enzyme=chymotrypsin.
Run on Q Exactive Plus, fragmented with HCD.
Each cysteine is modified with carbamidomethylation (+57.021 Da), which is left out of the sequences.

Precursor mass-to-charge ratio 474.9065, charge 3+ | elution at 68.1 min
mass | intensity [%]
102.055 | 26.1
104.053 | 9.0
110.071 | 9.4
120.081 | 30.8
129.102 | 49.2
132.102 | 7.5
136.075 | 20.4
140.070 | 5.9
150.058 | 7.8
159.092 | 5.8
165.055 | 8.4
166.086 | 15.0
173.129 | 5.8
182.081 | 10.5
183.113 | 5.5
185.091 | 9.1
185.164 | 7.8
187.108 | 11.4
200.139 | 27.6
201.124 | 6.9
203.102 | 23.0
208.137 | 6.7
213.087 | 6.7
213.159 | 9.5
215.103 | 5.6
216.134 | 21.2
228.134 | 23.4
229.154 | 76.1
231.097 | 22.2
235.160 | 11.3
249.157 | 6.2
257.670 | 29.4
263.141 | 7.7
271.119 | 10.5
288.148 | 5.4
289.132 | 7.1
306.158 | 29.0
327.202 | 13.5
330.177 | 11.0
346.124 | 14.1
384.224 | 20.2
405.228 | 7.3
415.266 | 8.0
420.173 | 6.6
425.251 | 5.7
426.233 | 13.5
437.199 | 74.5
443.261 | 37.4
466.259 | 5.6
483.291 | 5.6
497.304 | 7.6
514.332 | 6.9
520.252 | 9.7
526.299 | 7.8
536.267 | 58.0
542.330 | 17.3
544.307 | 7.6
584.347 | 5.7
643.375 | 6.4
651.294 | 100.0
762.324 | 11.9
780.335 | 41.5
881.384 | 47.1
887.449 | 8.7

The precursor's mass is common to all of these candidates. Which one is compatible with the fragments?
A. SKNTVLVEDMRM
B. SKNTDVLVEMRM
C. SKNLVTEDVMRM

The answer is C. Matched b and y fragment ions: 7 for A, 5 for B and 13 for C.

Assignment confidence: 99%
Matched peaks:
m/z 102.06: imm. E
m/z 104.05: imm. M
m/z 150.06: y1
m/z 173.13: VT-CO internal
m/z 183.11: VT-H2O internal
m/z 185.16: LV-CO internal
m/z 187.11: DV-CO internal
m/z 200.14: NL-CO internal
m/z 201.12: VT internal
m/z 203.10: TE-CO internal
m/z 213.09: TE-H2O internal
m/z 213.16: LV internal
m/z 215.10: DV internal
m/z 216.13: b2
m/z 228.13: NL internal
m/z 231.10: TE internal
m/z 288.15: y2-H2O
m/z 289.13: y2-NH3
m/z 306.16: y2
m/z 327.20: NLV internal
m/z 330.18: b3
m/z 346.12: TED internal
m/z 415.27: a4
m/z 420.17: y3-NH3
m/z 425.25: b4-H2O
m/z 426.23: b4-NH3
m/z 437.20: y3
m/z 443.26: b4
m/z 514.33: a5
m/z 536.27: y4
m/z 542.33: b5
m/z 643.38: b6
m/z 651.29: y5
m/z 762.32: y6-H2O
m/z 780.34: y6
m/z 881.38: y7
m/z 887.45: b8